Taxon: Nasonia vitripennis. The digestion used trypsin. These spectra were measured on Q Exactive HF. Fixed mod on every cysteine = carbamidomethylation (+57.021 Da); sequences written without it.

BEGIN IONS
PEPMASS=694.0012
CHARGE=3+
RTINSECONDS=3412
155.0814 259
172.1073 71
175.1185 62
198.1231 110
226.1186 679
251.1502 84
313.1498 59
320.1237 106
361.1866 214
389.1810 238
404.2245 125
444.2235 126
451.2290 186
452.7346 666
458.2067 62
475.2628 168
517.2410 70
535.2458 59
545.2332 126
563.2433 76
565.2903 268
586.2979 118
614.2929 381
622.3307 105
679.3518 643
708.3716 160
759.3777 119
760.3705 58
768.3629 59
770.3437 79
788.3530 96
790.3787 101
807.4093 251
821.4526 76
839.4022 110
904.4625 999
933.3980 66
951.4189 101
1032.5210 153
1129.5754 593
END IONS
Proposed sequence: SSYPGAPGAYPGAPQGFAGTAR
Chance of being right: 99%
Elemental formula: C93H134N26O29; Theoretical neutral mass: 2078.9810 Da; Precursor error: +0.4 ppm; Backbone bonds with an ion: 11 of 21; Neutral mass: 2078.982 Da
Peak annotations: 155.0814 PG internal, 175.1185 y1+, 198.1231 PQ-CO internal, 226.1186 PQ internal, 320.1237 b3-H2O+, 389.1810 YPGA internal, 404.2245 y4+, 444.2235 y9-NH3++, 451.2290 PGAPQ internal, 452.7346 y9++, 475.2628 y5+, 545.2332 b6-H2O+, 563.2433 b6+, 565.2903 y12++, 622.3307 y6+, 679.3518 y7+, 759.3777 y16++, 770.3437 b9-H2O+, 788.3530 b9+, 790.3787 y8-NH3+, 807.4093 y8+, 904.4625 y9+, 951.4189 b10+, 1032.5210 y11+, 1129.5754 y12+